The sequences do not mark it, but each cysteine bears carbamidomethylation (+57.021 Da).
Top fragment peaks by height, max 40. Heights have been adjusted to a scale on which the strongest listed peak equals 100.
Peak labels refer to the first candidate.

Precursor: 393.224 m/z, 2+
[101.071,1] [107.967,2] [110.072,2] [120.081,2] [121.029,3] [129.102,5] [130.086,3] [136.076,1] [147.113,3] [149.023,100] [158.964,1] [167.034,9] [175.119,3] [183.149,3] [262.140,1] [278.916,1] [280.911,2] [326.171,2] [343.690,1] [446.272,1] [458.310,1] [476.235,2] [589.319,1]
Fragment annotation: 147.113 y1; 262.140 y2; 476.235 y4; 589.319 y5; 343.690 y6++; 129.102 y1-H2O; 130.086 y1-NH3
Call: VPIDVDK
Conf.: probable, 90%
PTMs: none | Elemental formula: C35H60N8O12 | Share of listed intensity explained: 10% | Cleavages seen: 5 of 6 | Source protein: Nucleobindin-2 (Nucb2, Q9JI85) | Measured neutral mass: 784.433 Da

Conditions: Species sampled: Rattus norvegicus. Recorded for this sample: method: nanoLC-MS/MS, data-dependent acquisition, label-free. The enzyme used for digestion was trypsin.